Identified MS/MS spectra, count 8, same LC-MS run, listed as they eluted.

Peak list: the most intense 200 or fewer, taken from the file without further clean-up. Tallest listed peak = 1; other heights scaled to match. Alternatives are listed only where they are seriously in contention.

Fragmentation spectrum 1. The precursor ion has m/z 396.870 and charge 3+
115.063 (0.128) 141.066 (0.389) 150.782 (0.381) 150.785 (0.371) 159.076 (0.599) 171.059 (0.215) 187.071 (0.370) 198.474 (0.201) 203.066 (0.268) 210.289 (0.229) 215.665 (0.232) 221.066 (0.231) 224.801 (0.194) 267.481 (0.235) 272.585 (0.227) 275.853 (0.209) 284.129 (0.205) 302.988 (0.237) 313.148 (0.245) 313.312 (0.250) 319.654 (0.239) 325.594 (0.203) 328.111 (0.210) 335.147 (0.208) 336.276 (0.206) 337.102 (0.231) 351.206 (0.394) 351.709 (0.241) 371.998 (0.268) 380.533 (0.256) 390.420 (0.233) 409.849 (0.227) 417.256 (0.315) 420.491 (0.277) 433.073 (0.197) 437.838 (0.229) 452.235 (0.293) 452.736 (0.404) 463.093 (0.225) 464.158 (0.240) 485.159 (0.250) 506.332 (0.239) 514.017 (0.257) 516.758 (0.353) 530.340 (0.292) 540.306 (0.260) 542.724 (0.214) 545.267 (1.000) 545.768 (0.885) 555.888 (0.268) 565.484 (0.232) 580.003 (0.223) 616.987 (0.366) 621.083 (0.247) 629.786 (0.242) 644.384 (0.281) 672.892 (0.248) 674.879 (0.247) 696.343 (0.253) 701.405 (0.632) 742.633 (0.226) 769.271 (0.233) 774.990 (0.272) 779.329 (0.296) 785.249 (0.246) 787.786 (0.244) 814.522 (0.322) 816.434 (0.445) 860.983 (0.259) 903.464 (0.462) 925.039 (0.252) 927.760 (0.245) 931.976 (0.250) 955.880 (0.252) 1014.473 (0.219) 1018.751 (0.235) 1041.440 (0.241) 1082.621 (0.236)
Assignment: VGESDGNINRK
How sure: very strong, 99%
Calculated monoisotopic mass: 1187.5895 Da | Cleavages seen: 8 of 10 | From protein: DUF1499 domain-containing protein (CHLRE_11g468750v5, A8JC47)
Ions assigned:
417.26 → y3
530.34 → y4
644.38 → y5
701.41 → y6
351.21 → y6(2+)
816.43 → y7
903.46 → y8
452.24 → y8(2+)
516.76 → y9(2+)
545.27 → y10(2+)
351.71 → y6(2+) M+1
545.77 → y10(2+) M+1

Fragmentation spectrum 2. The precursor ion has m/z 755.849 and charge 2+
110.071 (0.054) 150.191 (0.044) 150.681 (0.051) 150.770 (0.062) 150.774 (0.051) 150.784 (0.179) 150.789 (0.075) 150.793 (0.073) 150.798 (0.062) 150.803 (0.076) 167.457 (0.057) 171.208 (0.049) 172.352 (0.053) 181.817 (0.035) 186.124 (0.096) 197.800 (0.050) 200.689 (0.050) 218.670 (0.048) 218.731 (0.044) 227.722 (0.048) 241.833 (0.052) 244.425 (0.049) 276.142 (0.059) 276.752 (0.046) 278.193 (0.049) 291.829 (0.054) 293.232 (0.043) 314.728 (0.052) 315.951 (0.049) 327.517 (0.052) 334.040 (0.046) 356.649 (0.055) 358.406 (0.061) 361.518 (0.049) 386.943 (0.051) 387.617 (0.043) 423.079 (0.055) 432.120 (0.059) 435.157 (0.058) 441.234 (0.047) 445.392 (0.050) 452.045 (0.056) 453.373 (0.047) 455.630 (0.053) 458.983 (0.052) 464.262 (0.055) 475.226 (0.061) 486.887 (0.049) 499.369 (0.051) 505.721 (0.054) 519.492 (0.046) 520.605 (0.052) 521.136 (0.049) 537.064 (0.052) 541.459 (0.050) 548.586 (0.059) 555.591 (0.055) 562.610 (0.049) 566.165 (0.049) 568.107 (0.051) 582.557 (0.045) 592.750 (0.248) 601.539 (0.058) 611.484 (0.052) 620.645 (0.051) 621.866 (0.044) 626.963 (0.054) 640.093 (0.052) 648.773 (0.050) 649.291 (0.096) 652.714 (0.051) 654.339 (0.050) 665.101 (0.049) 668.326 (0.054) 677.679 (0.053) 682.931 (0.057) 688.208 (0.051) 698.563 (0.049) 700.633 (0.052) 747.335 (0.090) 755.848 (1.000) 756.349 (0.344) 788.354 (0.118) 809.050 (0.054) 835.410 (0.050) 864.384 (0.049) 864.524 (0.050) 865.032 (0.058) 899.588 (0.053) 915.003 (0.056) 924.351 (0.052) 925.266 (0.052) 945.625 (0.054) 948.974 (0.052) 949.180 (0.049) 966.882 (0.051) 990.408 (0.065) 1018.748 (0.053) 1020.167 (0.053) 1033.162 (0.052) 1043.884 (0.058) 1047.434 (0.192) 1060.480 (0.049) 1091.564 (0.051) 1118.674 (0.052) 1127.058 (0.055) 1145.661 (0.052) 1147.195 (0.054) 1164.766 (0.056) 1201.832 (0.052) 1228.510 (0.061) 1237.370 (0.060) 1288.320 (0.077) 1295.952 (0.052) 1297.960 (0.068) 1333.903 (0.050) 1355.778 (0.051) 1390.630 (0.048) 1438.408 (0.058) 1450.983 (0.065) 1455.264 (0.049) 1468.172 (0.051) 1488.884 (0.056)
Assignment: NVIHGSDSPENGER
How sure: strong, 90%
Calculated monoisotopic mass: 1509.6808 Da | Cleavages seen: 6 of 13 | From protein: Nucleoside diphosphate kinase (CHLRE_07g325734v5, A0A2K3DJF1)
Ions assigned:
475.23 → y4
788.35 → y7
990.41 → y9
1047.43 → y10
592.75 → y11(2+)
649.29 → y12(2+)
464.26 → b4
186.12 → a2
747.34 → precursor-NH3(2+)
755.85 → precursor(2+)
110.07 → imm. H
756.35 → precursor(2+) M+1

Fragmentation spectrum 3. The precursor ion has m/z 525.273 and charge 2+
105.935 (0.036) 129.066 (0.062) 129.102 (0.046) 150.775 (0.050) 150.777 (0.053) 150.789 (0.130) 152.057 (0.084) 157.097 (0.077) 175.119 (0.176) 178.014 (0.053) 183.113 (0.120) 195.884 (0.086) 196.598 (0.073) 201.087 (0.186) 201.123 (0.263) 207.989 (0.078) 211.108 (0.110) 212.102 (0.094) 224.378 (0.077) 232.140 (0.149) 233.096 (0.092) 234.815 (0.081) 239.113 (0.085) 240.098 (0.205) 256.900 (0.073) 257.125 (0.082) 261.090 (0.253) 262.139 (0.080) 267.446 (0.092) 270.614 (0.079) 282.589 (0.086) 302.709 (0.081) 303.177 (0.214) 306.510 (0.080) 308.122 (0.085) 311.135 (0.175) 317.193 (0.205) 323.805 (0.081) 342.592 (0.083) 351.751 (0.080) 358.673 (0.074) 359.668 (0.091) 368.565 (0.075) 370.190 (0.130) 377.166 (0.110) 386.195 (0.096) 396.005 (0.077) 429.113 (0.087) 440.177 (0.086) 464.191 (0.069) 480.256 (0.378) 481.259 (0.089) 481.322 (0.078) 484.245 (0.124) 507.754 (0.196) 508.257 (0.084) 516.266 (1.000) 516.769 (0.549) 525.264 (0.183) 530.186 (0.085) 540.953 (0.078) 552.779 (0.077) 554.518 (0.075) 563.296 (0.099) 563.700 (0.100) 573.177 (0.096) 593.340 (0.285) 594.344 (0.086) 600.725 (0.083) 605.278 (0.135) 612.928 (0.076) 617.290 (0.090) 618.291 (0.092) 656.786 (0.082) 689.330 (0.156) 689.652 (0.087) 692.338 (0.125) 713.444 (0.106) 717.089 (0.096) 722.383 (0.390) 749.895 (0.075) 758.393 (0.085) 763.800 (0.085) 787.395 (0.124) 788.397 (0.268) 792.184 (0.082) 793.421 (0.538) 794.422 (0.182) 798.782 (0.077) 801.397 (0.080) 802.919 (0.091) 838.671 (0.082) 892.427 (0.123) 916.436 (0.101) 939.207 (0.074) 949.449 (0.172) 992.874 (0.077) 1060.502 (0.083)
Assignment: QQAEIYAAR
How sure: very strong, 99%
Calculated monoisotopic mass: 1048.5302 Da | Cleavages seen: 6 of 8 | From protein: Prokaryotic-type class I peptide chain release factors domain-containing protein (CHLRE_16g673617v5, A0A2K3CVR4)
Ions assigned:
175.12 → y1
317.19 → y3
480.26 → y4
593.34 → y5
722.38 → y6
793.42 → y7
257.13 → b2
239.11 → b2-H2O
240.10 → b2-NH3
311.14 → b3-NH3
440.18 → b4-NH3
516.27 → precursor-H2O(2+)
481.26 → y4 M+1
516.77 → precursor-H2O(2+) M+1
594.34 → y5 M+1
794.42 → y7 M+1
Probably mixed in: VGSSLVEDDK, charge 2, m/z 524.76; its peaks: b2 157.10, y2 262.14, y3 377.17, y5 605.28, y8 892.43, y9 949.45

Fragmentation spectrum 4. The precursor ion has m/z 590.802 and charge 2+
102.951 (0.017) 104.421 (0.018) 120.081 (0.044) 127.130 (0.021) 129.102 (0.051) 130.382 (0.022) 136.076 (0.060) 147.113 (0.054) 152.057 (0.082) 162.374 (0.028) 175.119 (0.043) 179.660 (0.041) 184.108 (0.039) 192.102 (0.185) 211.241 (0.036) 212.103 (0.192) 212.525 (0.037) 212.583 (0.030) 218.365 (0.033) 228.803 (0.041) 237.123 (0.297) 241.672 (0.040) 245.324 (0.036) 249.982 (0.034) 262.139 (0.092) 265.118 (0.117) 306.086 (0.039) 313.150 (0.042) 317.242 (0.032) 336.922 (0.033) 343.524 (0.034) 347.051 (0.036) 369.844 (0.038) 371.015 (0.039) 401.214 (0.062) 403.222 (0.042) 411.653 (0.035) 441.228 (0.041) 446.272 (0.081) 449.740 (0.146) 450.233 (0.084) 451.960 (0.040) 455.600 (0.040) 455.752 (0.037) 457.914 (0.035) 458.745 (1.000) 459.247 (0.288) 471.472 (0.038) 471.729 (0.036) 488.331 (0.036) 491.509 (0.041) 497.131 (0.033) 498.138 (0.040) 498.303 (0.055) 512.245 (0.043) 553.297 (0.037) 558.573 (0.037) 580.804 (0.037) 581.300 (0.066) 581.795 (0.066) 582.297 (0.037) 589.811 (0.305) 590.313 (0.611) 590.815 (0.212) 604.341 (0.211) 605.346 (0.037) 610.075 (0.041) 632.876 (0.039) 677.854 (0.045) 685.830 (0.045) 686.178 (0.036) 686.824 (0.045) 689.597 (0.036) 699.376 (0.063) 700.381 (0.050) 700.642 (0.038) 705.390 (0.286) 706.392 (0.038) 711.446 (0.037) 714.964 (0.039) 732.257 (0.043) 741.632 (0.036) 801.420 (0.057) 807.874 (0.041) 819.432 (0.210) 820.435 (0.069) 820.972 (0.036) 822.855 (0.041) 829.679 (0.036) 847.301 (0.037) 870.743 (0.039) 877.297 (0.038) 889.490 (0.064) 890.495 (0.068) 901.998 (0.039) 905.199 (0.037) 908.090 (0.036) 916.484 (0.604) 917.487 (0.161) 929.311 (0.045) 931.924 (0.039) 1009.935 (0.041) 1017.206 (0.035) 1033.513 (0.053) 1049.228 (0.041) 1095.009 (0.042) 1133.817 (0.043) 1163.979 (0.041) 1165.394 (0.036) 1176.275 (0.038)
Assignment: YTPNTGTSALR
How sure: very strong, 99%
Calculated monoisotopic mass: 1179.5884 Da | Cleavages seen: 6 of 10 | From protein: Aminotransferase class I/classII large domain-containing protein (CHLRE_02g147302v5, A0A2K3E3U1)
Ions assigned:
175.12 → y1
446.27 → y4
604.34 → y6
705.39 → y7
819.43 → y8
916.48 → y9
458.75 → y9(2+)
265.12 → b2
801.42 → y8-H2O
401.21 → y8-H2O(2+)
449.74 → y9-H2O(2+)
450.23 → y9-NH3(2+)
237.12 → a2
581.80 → precursor-H2O(2+)
184.11 → int PN-CO
212.10 → int PN
313.15 → int TPN
136.08 → imm. Y
459.25 → y9(2+) M+1
582.30 → precursor-H2O(2+) M+1
605.35 → y6 M+1
706.39 → y7 M+1
820.44 → y8 M+1
917.49 → y9 M+1

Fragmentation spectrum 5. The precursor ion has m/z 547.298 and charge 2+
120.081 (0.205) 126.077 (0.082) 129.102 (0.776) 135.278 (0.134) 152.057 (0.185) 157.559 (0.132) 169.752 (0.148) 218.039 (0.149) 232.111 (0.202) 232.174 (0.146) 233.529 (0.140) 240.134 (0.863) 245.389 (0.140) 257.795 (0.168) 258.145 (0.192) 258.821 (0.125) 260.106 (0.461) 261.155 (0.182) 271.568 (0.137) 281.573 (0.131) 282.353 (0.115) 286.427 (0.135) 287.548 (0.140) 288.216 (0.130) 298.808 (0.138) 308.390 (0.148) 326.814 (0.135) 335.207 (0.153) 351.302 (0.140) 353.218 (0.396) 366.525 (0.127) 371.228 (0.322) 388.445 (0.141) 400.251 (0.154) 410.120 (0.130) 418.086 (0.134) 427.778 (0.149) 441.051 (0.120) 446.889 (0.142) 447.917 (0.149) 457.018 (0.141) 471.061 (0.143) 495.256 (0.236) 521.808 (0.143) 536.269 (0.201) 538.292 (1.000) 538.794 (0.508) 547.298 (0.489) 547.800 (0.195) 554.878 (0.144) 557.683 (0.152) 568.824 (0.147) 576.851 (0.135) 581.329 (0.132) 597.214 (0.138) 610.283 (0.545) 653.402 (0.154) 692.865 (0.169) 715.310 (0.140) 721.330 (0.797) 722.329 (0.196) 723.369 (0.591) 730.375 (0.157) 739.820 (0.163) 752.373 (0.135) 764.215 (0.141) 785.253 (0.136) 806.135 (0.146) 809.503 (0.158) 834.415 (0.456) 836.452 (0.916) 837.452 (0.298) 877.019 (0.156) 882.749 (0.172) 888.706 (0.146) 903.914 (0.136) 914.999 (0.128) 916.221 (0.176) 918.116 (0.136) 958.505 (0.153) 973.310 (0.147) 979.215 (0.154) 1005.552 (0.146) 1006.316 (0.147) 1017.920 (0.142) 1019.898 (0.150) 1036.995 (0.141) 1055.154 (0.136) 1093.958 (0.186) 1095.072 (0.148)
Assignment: EKLIDSFNK
How sure: very strong, 99%
Calculated monoisotopic mass: 1092.5815 Da | Cleavages seen: 5 of 8 | From protein: Alpha-1,4 glucan phosphorylase (PHOA, Q2VA40)
Ions assigned:
261.16 → y2
495.26 → y4
610.28 → y5
723.37 → y6
836.45 → y7
258.15 → b2
371.23 → b3
129.10 → y1-H2O
240.13 → b2-H2O
353.22 → b3-H2O
581.33 → b5-H2O
538.29 → precursor-H2O(2+)
547.30 → precursor(2+)
120.08 → imm. F
538.79 → precursor-H2O(2+) M+1
547.80 → precursor(2+) M+1
837.45 → y7 M+1

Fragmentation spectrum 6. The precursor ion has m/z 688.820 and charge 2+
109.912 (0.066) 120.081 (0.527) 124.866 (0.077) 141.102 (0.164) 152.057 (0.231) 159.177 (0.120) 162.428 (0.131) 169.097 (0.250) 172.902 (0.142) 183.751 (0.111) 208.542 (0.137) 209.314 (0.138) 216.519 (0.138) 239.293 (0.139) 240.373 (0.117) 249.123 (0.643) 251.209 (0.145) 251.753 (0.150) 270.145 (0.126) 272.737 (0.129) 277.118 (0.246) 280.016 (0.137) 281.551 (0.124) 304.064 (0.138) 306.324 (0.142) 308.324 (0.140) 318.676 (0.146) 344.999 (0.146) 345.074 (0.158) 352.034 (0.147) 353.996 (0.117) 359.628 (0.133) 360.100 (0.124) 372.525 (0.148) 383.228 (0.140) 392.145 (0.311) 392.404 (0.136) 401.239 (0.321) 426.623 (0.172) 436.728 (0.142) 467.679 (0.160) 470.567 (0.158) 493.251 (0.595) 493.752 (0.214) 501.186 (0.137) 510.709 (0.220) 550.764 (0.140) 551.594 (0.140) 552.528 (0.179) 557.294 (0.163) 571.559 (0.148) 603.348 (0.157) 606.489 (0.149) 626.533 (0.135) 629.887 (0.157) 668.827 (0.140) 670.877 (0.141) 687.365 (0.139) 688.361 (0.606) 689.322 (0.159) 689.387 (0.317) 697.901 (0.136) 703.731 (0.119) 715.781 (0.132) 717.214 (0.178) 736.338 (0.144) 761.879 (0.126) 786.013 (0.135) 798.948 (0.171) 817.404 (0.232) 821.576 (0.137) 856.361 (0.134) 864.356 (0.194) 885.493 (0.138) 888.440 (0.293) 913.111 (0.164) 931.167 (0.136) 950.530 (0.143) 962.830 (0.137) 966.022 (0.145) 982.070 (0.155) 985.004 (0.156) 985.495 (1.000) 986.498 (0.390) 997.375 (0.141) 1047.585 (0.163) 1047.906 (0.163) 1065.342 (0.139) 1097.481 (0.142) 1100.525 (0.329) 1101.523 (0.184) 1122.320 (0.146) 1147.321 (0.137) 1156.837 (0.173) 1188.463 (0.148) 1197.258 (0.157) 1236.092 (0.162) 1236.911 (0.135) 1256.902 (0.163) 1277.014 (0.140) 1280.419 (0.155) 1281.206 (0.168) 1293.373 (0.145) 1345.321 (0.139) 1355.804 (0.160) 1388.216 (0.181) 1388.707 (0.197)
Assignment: FEDPAEGEEVVR
How sure: strong, 90%
Calculated monoisotopic mass: 1375.6256 Da | Cleavages seen: 4 of 11 | From protein: H(+)-transporting two-sector ATPase (CHLRE_10g461050v5, A8I164)
Ions assigned:
817.40 → y7
888.44 → y8
985.50 → y9
493.25 → y9(2+)
1100.53 → y10
550.76 → y10(2+)
277.12 → b2
392.15 → b3
249.12 → a2
120.08 → imm. F
493.75 → y9(2+) M+1
986.50 → y9 M+1
1101.52 → y10 M+1

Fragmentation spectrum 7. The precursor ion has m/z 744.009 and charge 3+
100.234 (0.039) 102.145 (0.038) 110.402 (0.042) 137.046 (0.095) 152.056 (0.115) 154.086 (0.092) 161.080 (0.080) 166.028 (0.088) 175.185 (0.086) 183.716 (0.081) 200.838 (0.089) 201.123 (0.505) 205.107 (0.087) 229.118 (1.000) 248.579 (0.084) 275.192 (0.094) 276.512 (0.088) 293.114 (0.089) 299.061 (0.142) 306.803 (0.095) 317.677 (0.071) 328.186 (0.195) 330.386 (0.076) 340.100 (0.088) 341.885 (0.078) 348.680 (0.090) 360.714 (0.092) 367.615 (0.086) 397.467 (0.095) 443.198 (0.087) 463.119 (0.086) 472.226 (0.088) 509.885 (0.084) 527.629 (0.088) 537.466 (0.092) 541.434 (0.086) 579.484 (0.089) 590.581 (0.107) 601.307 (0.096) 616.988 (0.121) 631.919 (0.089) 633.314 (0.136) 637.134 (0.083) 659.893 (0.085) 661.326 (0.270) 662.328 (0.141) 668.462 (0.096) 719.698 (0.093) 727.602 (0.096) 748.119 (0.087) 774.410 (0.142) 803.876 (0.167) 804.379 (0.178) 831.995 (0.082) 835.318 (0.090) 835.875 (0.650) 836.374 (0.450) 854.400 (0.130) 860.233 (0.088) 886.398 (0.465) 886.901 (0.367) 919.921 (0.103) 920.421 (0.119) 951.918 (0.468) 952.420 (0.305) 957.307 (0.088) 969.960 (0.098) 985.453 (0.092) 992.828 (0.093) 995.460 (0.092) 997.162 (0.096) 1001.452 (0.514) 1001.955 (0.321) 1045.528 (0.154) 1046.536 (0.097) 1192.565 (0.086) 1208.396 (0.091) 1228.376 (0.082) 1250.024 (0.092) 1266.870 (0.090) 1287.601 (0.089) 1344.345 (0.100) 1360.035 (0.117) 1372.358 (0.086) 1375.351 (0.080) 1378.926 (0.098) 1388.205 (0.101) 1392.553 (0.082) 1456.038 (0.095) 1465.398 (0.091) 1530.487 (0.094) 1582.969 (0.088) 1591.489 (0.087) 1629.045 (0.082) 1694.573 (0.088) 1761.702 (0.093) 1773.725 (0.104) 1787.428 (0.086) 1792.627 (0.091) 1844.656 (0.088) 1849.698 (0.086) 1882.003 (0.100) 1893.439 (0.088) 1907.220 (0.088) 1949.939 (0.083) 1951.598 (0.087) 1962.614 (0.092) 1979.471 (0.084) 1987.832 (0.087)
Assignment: VEVMTPEDHM(ox)GDVIGDLNSR
How sure: strong, 90%
Calculated monoisotopic mass: 2229.0042 Da | Cleavages seen: 8 of 19 | From protein: Elongation factor G, chloroplastic (CHLRE_02g076250v5, A0A2K3E076)
Ions assigned:
661.33 → y6
774.41 → y7
1045.53 → y10
1192.57 → y11
835.88 → y15(2+)
886.40 → y16(2+)
951.92 → y17(2+)
1001.45 → y18(2+)
229.12 → b2
328.19 → b3
803.88 → y15-CH4SO(2+)
854.40 → y16-CH4SO(2+)
919.92 → y17-CH4SO(2+)
201.12 → a2
662.33 → y6 M+1
804.38 → y15-CH4SO(2+) M+1
836.37 → y15(2+) M+1
886.90 → y16(2+) M+1
920.42 → y17-CH4SO(2+) M+1
952.42 → y17(2+) M+1
1001.96 → y18(2+) M+1
1046.54 → y10 M+1

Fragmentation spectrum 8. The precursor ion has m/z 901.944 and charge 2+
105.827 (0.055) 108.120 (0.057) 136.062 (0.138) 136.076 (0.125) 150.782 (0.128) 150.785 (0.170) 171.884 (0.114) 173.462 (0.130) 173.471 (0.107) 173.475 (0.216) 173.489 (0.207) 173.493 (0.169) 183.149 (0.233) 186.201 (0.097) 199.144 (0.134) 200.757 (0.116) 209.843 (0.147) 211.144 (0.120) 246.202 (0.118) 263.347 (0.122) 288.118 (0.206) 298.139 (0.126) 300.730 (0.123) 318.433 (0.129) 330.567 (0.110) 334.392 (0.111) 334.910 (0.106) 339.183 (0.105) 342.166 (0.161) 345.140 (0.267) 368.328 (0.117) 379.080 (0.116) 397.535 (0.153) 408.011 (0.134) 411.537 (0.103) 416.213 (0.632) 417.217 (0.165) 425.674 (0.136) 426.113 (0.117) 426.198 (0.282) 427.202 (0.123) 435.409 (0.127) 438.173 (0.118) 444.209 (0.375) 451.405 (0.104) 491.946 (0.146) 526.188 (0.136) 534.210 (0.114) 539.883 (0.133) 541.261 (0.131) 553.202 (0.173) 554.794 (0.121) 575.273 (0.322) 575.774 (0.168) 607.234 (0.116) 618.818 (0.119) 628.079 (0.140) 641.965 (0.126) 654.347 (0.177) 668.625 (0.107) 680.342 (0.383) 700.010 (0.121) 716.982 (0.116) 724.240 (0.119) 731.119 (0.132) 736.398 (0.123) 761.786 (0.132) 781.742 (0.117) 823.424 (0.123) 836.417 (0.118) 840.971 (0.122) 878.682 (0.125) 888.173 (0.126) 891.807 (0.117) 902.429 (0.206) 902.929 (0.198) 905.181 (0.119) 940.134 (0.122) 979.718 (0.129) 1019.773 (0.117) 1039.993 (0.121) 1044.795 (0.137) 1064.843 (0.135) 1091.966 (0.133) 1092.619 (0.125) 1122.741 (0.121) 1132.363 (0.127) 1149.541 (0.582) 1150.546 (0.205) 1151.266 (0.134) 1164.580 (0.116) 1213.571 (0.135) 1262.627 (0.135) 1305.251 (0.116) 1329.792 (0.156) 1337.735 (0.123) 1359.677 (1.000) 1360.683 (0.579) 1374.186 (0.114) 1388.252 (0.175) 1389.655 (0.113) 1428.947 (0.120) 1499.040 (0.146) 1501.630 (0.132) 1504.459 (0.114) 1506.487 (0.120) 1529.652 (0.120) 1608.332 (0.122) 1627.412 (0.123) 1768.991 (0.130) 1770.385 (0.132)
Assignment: TADGVPLPSENFDEALK
How sure: strong, 90%
Calculated monoisotopic mass: 1801.8734 Da | Cleavages seen: 6 of 16 | From protein: NEDD8-activating enzyme E1 regulatory subunit (CHLRE_01g002350v5, A0A2K3E4R9)
Ions assigned:
836.42 → y7
1149.54 → y10
575.27 → y10(2+)
1262.63 → y11
1359.68 → y12
680.34 → y12(2+)
288.12 → b3
345.14 → b4
444.21 → b5
541.26 → b6
654.35 → b7
426.20 → b5-H2O
416.21 → a5
417.22 → a5 M+1
427.20 → b5-H2O M+1
575.77 → y10(2+) M+1
1150.55 → y10 M+1
1360.68 → y12 M+1

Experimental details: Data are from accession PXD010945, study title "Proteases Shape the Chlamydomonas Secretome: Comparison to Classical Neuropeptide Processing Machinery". The sample under study is from Chlamydomonas reinhardtii. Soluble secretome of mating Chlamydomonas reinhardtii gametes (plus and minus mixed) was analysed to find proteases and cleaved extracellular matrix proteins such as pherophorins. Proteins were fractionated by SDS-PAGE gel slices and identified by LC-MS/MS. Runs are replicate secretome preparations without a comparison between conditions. Sample details: material: soluble secretome of mating gametes; extract: SDS-PAGE gel slice, tryptic digest. The peptides result from digestion with trypsin. Instrument of acquisition: Orbitrap Fusion.